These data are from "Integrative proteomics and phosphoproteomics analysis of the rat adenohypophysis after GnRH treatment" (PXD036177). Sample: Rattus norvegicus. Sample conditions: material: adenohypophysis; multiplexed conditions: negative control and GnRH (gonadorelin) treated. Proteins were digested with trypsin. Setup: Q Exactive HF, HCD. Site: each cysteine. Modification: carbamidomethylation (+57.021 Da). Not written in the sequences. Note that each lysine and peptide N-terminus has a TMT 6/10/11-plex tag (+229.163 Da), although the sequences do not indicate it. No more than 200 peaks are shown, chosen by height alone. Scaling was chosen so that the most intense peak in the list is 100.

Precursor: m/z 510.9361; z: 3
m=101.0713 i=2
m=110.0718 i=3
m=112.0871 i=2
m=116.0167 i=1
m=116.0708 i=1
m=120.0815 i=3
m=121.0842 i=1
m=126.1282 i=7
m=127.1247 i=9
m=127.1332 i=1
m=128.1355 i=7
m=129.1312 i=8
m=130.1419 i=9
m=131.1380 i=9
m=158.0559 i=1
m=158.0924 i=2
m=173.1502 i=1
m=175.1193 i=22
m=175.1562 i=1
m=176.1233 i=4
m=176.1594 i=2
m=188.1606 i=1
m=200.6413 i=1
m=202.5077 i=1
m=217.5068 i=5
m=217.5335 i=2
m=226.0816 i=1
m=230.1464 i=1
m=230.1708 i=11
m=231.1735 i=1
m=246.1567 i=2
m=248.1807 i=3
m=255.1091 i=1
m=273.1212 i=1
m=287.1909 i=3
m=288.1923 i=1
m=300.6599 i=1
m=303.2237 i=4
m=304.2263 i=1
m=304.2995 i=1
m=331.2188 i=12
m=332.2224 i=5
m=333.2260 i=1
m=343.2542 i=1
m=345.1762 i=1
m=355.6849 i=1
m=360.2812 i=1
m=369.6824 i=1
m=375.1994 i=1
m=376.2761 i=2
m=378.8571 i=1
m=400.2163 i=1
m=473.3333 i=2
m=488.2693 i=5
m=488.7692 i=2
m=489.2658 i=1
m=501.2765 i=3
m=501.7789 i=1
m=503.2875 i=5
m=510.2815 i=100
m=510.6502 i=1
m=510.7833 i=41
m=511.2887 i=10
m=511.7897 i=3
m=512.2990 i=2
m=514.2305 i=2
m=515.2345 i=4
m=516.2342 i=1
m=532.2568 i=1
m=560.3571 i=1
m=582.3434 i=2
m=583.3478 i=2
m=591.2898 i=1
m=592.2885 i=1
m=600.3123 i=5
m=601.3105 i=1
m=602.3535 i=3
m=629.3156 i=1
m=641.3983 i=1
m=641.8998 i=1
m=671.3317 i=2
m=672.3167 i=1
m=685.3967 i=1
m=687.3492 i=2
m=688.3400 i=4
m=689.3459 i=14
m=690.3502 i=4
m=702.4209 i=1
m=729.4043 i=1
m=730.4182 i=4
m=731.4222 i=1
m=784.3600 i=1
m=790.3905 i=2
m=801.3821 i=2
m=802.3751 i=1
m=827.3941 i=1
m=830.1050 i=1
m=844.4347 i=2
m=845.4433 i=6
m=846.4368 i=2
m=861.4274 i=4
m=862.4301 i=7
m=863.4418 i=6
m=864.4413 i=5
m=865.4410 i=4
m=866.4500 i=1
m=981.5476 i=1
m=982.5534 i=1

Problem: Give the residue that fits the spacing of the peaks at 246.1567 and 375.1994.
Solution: It works out to 129.0427, which fits glutamate (E) (residue mass 129.0426).

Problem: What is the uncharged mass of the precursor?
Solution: 1529.786 Da, from (m/z − 1.00728) × 3.

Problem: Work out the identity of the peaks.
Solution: y1 +R (175.1193), y2 +A (246.1567), y3 +E (375.1994), y5 +PQ (600.3123), y5 2+ (300.6599), y6 +S (687.3492), y7 +N (801.3821), b1 +L (343.2542), b2 +C (503.2875), b3 +V (602.3535), b4 +Q (730.4182), y1-NH3 (158.0924), y7-NH3 (784.3600), a4 (702.4209), immonium Q (101.0713), immonium R-NH3 (112.0871), whole tag (230.1708), reporter (126.1282), reporter (127.1247), reporter (127.1332), reporter (128.1355), reporter (129.1312), reporter (130.1419), reporter (131.1380), y1 M+1 (176.1233), whole tag M+1 (231.1735), y5 M+1 (601.3105), b4 M+1 (731.4222)

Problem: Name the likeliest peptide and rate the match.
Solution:
  LCVQNSPQEAR (secure)

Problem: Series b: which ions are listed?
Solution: b1, b2, b3 and b4.

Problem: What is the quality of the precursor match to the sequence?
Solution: The calculated m/z is 510.9347, so the error is +2.7 ppm.

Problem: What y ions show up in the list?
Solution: y1, y2, y3, y5, y6 and y7.